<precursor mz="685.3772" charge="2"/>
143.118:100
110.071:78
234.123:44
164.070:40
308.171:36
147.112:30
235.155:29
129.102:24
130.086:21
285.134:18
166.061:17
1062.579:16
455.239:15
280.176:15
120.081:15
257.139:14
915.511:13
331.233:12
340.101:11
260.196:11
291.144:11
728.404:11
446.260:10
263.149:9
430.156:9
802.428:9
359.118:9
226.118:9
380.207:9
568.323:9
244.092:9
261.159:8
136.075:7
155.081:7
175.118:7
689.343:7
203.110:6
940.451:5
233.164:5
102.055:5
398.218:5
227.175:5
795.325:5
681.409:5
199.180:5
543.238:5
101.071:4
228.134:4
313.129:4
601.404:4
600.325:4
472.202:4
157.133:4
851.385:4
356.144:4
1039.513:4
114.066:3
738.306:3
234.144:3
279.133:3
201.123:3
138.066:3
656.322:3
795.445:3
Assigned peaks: {"147.112": "y1", "260.196": "y2", "331.233": "y3", "446.260": "y4", "689.343": "y6", "802.428": "y7", "915.511": "y8", "1062.579": "y9", "600.325": "y10++", "308.171": "b2", "455.239": "b3", "568.323": "b4", "681.409": "b5", "795.445": "b6", "1039.513": "b8", "129.102": "y1-H2O", "130.086": "y1-NH3", "143.118": "a1", "280.176": "a2", "199.180": "internal LL-CO", "227.175": "internal LL", "228.134": "internal LN", "233.164": "internal FL-CO", "244.092": "internal NE", "257.139": "internal HF-CO", "261.159": "internal FL", "285.134": "internal HF", "359.118": "internal NED", "398.218": "internal HFL", "430.156": "internal NEDA", "472.202": "internal LNED", "102.055": "immonium E", "110.071": "immonium H", "120.081": "immonium F"}
Peptide matches:
1. (+57.02)-IHFLLNEDALK [fair]
2. IH(+57.02)FLLNEDALK [speculative]
Too few site-determining ions to place the modification firmly.
Measured neutral mass: 1368.740 Da

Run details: Derived from Rattus norvegicus. Conditions of this sample: method: nanoLC-MS/MS, data-dependent acquisition, label-free. Proteins were proteolysed with trypsin.